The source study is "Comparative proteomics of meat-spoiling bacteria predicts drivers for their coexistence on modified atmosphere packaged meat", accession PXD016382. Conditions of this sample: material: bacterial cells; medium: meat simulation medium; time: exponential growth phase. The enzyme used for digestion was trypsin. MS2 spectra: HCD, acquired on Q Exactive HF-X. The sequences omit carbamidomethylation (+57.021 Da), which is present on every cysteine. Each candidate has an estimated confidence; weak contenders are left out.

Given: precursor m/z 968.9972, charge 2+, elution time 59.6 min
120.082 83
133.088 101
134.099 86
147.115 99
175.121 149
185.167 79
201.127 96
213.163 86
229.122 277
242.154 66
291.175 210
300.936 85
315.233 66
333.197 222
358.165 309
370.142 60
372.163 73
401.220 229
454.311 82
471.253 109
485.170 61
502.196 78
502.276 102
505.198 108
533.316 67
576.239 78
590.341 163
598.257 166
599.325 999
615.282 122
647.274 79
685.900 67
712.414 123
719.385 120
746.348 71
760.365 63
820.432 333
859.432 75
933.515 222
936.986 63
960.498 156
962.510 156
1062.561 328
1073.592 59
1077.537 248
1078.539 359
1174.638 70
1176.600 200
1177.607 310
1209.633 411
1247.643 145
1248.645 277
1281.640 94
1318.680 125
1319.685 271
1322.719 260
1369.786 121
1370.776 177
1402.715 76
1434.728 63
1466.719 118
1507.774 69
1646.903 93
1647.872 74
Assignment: IDSNGQLFEITEGSIWK [near certain]
Modified residues: none | Formula: C87H133N21O29 | Bonds covered: 11 of 16 | Order taken from the database: I1-D2, S3-Q6, S14-I15
Ions assigned:
120.082 83 immonium F
133.088 101 unknown
134.099 86 unknown
147.115 99 y1
175.121 149 unknown
185.167 79 unknown
201.127 96 a2
213.163 86 unknown
229.122 277 b2
242.154 66 unknown
291.175 210 unknown
300.936 85 unknown
315.233 66 unknown
333.197 222 y2
358.165 309 unknown
370.142 60 unknown
372.163 73 unknown
401.220 229 unknown
454.311 82 unknown
471.253 109 unknown
485.170 61 unknown
502.196 78 unknown
502.276 102 unknown
505.198 108 unknown
533.316 67 y4
576.239 78 unknown
590.341 163 y5
598.257 166 b6-NH3
599.325 999 unknown
615.282 122 b6
647.274 79 unknown
685.900 67 unknown
712.414 123 unknown
719.385 120 y6
746.348 71 unknown
760.365 63 unknown
820.432 333 y7
859.432 75 unknown
933.515 222 y8
936.986 63 unknown
960.498 156 unknown
962.510 156 unknown
1062.561 328 y9
1073.592 59 unknown
1077.537 248 unknown
1078.539 359 unknown
1174.638 70 unknown
1176.600 200 unknown
1177.607 310 unknown
1209.633 411 y10
1247.643 145 unknown
1248.645 277 unknown
1281.640 94 unknown
1318.680 125 unknown
1319.685 271 unknown
1322.719 260 y11
1369.786 121 unknown
1370.776 177 unknown
1402.715 76 unknown
1434.728 63 unknown
1466.719 118 unknown
1507.774 69 unknown
1646.903 93 unknown
1647.872 74 unknown
Further peaks fit a co-eluting peptide: IDELM[Oxidation]AAVDSYIPTPER/2 at m/z 968.49, with y1 175.121, b3 358.165, y3 401.220, b4 471.253, y5 599.325, y6 712.414, b7 760.365, b8 859.432, y8 962.510, y9 1077.537, y10 1176.600, y11 1247.643, y12 1318.680